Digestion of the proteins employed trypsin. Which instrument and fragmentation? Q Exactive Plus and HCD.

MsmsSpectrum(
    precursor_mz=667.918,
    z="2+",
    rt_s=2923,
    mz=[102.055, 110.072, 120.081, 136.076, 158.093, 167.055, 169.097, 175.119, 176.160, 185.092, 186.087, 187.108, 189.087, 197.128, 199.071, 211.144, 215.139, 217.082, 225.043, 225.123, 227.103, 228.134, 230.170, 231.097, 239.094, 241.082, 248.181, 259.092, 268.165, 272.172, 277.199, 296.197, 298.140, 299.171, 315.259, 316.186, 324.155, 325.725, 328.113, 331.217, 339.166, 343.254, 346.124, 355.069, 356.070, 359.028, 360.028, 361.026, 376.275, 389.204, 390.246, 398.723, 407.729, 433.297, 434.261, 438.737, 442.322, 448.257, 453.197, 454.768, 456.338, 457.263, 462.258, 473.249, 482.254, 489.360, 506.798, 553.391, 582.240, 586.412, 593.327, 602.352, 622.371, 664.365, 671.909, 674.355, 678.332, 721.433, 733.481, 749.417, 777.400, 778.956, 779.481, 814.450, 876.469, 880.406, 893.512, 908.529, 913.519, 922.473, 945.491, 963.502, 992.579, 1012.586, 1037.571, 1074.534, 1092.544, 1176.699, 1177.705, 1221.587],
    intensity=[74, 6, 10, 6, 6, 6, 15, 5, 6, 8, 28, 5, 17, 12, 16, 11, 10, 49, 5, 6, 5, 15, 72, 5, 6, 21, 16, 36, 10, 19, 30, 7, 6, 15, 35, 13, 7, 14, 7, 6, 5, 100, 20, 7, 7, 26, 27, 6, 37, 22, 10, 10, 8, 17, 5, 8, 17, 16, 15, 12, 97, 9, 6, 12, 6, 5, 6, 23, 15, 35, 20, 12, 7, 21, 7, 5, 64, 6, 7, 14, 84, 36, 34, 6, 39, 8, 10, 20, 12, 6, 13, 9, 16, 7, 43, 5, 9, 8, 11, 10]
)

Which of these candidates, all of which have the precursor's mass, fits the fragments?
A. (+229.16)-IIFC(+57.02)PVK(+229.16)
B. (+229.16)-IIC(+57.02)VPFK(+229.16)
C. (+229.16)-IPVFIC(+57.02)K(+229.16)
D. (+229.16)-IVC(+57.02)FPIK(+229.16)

(D)
Matched b and y ions per candidate: 4 for A, 4 for B, 3 for C and 10 for D.

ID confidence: 99%
Fragment ions: 376.28 (y1); 489.36 (y2); 586.41 (y3); 733.48 (y4); 893.51 (y5); 992.58 (y6); 343.25 (b1); 442.32 (b2); 602.35 (b3); 749.42 (b4); 315.26 (a1); 120.08 (imm F); 230.17 (cleaved tag)